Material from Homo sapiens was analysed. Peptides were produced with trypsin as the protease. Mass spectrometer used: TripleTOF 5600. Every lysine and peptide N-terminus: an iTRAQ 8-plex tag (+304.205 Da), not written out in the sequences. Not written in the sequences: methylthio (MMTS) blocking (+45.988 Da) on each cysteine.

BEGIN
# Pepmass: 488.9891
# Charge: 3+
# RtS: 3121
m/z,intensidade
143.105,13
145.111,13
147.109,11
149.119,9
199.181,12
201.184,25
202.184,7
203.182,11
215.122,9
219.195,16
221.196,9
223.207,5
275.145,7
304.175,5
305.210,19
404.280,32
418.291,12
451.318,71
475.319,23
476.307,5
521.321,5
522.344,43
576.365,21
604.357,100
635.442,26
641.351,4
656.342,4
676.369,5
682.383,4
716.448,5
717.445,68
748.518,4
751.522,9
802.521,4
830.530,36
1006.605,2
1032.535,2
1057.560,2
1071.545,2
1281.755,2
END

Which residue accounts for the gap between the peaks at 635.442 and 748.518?
Measured gap 113.076 versus residue mass 113.084: a match to leucine or isoleucine (L/I).

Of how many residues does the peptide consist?
8 residues long.

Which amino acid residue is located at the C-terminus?
Lysine, symbol K.

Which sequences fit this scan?
VAELLLAK (firm)

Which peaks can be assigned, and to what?
305.210: intact tag; 404.280: b1; 451.318: y1; 475.319: b2; 522.344: y7-H2O++; 576.365: a3; 604.357: b3; 635.442: y3; 717.445: b4; 748.518: y4; 830.530: b5